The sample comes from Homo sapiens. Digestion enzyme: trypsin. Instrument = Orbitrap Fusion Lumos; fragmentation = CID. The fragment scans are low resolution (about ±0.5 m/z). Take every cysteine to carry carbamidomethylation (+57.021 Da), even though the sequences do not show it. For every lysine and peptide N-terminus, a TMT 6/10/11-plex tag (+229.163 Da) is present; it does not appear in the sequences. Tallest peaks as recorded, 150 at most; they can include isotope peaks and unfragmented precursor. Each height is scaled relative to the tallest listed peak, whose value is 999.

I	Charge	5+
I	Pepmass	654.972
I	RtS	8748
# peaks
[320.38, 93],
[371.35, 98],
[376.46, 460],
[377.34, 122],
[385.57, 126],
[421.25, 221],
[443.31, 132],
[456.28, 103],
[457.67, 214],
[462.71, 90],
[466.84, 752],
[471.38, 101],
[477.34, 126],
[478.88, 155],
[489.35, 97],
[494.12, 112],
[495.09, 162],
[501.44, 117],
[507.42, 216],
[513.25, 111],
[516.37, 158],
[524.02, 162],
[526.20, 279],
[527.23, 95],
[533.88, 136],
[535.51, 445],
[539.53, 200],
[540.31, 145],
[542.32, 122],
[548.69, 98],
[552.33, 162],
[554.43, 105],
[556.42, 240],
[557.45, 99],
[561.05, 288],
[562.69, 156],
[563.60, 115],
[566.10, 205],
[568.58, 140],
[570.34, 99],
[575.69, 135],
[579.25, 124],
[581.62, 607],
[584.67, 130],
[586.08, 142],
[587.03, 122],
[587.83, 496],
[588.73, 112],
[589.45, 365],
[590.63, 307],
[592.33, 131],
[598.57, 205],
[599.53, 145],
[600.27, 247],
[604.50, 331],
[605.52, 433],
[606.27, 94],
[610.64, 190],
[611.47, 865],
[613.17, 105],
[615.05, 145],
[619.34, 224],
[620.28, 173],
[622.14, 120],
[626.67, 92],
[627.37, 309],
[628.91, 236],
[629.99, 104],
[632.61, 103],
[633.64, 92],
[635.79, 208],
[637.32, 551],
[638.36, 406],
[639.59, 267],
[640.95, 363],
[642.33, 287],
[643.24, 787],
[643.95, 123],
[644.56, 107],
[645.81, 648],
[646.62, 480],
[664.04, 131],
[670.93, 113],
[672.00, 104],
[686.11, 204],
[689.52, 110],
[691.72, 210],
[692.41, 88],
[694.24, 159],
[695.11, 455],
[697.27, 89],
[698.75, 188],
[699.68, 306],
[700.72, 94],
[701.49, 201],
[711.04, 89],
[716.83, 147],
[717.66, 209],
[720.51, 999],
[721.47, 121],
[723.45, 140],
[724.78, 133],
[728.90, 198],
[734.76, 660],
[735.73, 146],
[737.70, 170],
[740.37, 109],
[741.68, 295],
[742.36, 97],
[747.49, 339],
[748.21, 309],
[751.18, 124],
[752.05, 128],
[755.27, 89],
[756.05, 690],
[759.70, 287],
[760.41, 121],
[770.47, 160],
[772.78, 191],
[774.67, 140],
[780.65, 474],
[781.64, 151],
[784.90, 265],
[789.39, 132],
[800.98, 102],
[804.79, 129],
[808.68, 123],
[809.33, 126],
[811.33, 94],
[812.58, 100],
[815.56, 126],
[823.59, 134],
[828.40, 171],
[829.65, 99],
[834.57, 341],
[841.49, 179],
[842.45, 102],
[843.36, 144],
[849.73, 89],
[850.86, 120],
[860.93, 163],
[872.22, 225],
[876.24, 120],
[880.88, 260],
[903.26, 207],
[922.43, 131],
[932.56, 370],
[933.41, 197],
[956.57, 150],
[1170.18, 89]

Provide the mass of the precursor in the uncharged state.
Neutral mass = 5 × (m/z − 1.00728) = 3269.824 Da.

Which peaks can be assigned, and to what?
- y1, 376.46
- y1 isotope, 377.34
- b2, 443.31
- y6++, 466.84
- y2, 477.34
- b3, 556.42
- b3 isotope, 557.45
- y12+++, 587.83
- y3, 592.33
- y13+++, 611.47
- y8++, 695.11
- y16+++, 734.76
- b12++, 756.05
- b5, 770.47
- y19+++, 834.57
- b6, 841.49
- b6 isotope, 842.45
- y6, 932.56
- y6 isotope, 933.41
- b7, 956.57

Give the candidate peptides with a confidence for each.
{"VNLTLADLEQLAGSDLKVPNEDTK": 0.99}

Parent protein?
Nucleolar protein 8 (NOL8, Q76FK4), residues 484 to 507.

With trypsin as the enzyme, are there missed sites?
The count is 1, after K17.